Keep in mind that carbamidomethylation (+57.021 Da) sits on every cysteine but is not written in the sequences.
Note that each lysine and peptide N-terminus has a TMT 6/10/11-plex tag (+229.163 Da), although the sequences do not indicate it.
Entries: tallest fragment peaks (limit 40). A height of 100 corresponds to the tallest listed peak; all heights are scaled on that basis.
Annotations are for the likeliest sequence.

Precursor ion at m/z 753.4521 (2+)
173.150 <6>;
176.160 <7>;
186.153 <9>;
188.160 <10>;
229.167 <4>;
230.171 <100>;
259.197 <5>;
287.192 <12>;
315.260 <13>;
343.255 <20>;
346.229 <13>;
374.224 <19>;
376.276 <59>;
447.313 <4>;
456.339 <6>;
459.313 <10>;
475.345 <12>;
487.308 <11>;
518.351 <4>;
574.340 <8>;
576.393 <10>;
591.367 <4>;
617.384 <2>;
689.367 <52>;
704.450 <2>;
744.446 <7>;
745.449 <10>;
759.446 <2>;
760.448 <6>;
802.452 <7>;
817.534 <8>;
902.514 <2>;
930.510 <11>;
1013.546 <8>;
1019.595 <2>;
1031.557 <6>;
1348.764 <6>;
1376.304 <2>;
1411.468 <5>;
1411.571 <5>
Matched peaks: y1 +K (376.276) | y2 +V (475.345) | y3 +T (576.393) | y4 +Q (704.450) | y5 +L (817.534) | y7 +SD (1019.595) | b1 +G (287.192) | b2 +S (374.224) | b3 +L (487.308) | b4 +S (574.340) | b5 +D (689.367) | b6 +L (802.452) | b7 +Q (930.510) | b8 +T (1031.557) | b8-18 (1013.546) | a1 (259.197) | a2 (346.229) | a3 (459.313) | a7 (902.514) | parent-18^2 (744.446) | tag ion (230.171)
Sequence: GSLSDLQTVK (99%)
Chemical formula: C60[13C]8H118N14[15N]2O21
Monoisotopic mass: 1504.8867 Da
Mass error: +2.0 ppm
Observed mass: 1504.890 Da

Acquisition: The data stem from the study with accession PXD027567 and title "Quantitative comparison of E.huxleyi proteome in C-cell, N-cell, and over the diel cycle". Sampled organism(s): Emiliania huxleyi. Protein digestion was performed with trypsin. How were the spectra acquired? On Q Exactive HF, using HCD.